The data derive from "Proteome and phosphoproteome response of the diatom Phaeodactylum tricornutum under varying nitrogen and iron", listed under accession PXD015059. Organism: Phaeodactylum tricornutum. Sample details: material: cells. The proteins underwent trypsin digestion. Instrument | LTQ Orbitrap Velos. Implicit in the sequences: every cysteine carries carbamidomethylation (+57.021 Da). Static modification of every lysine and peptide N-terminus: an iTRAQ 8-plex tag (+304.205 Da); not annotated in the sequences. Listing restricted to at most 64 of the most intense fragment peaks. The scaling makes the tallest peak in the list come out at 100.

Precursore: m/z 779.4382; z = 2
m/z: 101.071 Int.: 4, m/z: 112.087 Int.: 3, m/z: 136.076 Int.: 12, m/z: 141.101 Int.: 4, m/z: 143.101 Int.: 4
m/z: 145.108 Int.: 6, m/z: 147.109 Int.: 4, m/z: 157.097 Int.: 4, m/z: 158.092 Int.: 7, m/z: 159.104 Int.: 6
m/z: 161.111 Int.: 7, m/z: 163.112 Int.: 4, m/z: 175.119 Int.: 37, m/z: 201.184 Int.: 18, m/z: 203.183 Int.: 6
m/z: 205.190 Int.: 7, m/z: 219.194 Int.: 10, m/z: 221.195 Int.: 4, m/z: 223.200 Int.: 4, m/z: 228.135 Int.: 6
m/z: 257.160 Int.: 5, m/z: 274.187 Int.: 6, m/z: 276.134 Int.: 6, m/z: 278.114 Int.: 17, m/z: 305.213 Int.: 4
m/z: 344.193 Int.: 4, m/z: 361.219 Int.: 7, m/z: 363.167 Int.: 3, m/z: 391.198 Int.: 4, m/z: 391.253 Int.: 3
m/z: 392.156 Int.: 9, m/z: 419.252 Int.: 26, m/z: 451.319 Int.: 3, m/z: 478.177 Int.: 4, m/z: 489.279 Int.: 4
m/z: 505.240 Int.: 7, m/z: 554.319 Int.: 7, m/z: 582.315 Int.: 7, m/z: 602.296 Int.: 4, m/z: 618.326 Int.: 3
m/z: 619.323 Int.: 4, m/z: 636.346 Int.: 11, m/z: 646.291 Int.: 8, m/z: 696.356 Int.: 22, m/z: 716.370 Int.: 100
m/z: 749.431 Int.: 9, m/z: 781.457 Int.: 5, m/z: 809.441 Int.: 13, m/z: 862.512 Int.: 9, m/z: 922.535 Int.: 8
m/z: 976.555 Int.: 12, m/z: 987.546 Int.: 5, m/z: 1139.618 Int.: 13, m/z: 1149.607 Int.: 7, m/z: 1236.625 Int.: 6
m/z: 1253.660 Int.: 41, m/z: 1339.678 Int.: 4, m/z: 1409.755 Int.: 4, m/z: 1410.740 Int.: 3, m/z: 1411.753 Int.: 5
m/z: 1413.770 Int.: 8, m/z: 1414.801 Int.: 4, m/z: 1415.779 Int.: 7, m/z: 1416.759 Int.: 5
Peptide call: NYNLLFQSVR
Match confidence: almost certain, 99%
Mods: only the fixed ones
Chemical formula: C64[13C]7H112N19[15N]O19
Mass error: +0.0 ppm
Explained intensity: 41%
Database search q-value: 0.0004
Taxon: Phaeodactylum tricornutum
Observed mass: 1556.862 Da
Annotation: 101.071 -> Q immonium, 112.087 -> R-NH3 immonium, 136.076 -> Y immonium, 158.092 -> y1-NH3, 175.119 -> y1, 257.160 -> y2-NH3, 274.187 -> y2, 305.213 -> tag ion, 344.193 -> y3-NH3, 361.219 -> y3, 363.167 -> int. FQS, 391.198 -> int. YNL, 391.253 -> a1, 419.252 -> b1, 489.279 -> y4, 554.319 -> a2, 582.315 -> b2, 618.326 -> y5-H2O, 619.323 -> y5-NH3, 636.346 -> y5, 696.356 -> b3, 749.431 -> y6, 809.441 -> b4, 862.512 -> y7, 922.535 -> b5, 976.555 -> y8, 1139.618 -> y9